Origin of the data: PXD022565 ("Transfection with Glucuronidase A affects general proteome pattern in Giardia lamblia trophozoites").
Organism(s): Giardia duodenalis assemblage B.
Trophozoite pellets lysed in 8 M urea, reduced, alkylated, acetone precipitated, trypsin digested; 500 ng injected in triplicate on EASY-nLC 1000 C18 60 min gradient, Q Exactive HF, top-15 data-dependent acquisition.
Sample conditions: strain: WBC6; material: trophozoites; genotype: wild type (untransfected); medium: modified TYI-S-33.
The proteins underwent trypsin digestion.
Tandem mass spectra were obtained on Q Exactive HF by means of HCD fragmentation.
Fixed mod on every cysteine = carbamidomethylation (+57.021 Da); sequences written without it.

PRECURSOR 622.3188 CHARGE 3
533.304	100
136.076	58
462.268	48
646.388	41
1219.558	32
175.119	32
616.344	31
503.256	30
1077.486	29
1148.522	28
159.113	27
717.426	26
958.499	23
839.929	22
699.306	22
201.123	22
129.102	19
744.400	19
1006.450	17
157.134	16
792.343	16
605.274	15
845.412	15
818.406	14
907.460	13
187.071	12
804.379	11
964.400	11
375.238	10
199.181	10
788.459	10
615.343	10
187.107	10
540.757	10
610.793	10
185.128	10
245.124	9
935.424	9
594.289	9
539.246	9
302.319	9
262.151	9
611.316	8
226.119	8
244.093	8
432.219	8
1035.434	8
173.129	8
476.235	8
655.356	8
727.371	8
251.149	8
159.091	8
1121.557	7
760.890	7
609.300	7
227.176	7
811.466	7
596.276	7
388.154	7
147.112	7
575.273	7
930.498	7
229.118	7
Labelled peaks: 175.119 = y(1) | 262.151 = y(2) | 375.238 = y(3) | 462.268 = y(4) | 533.304 = y(5) | 646.388 = y(6) | 717.426 = y(7) | 788.459 = y(8) | 227.176 = b(2) | 594.289 = b(5) | 1006.450 = b(9) | 1077.486 = b(10) | 539.246 = b(10) 2+ | 1148.522 = b(11) | 1219.558 = b(12) | 245.124 = y(2)-NH3 | 199.181 = a(2) | 157.134 = internal-AI-CO | 173.129 = internal-SI-CO | 185.128 = internal-AI | 187.071 = internal-DA | 201.123 = internal-SI | 229.118 = internal-LD
First choice: LLDDHPEDAAAAIASISR (0.99)
Formula: C79H129N23O29 | Calculated monoisotopic mass: 1863.9327 Da | Species: Giardia duodenalis | Precursor neutral mass: 1863.935 Da